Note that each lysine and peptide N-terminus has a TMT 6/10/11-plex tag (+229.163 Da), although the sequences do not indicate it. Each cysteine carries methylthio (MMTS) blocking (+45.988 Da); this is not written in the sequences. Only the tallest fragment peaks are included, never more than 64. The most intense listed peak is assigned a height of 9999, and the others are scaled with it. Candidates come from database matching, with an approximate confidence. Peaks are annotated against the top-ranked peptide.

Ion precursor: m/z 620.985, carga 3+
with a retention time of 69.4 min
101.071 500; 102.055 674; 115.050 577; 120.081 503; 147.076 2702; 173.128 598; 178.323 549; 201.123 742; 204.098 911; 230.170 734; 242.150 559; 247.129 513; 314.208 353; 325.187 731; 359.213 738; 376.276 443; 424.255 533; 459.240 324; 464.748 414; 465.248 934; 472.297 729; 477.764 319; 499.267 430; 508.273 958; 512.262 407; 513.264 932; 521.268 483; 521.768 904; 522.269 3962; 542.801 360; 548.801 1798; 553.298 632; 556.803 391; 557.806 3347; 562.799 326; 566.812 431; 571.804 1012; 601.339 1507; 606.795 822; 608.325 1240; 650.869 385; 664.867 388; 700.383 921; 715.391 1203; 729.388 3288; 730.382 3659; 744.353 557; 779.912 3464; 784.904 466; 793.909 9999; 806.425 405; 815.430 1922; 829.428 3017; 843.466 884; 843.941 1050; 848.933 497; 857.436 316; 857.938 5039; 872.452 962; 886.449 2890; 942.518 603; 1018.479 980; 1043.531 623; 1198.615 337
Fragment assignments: 793.91 -> b11++; 857.94 -> b13++; 730.38 -> b4; 729.39 -> b10++; 829.43 -> b12++; 886.45 -> b14++; 147.08 -> y2; 601.34 -> b3; 608.33 -> b8++; 1018.48 -> y10; 204.10 -> y3; 843.47 -> b5; 201.12 -> int(LS); 359.21 -> b1; 230.17 -> cleaved tag; 472.30 -> b2; 102.06 -> Imm-E; 173.13 -> int(LS-CO); 115.05 -> int(GG); 848.93 -> b13-H2O++; 784.90 -> b11-H2O++; 664.87 -> b9++; 1198.62 -> b8-NH3
Call: ELEELSERLEEAGGA - tentative / ELEEISERLEEAGGA - tentative
Leucine and isoleucine cannot be told apart here.

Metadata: This one is from Mus musculus. Recorded for this sample: strain: C57BL/6J; material: quadriceps muscle; extract: TiO2 phosphopeptide enrichment (acetyl-lysine flow-through); sex: female; mixed groups: young, aged, aged + Corylin, pooled reference. Digestion of the proteins employed trypsin. Spectra from Orbitrap Fusion Lumos.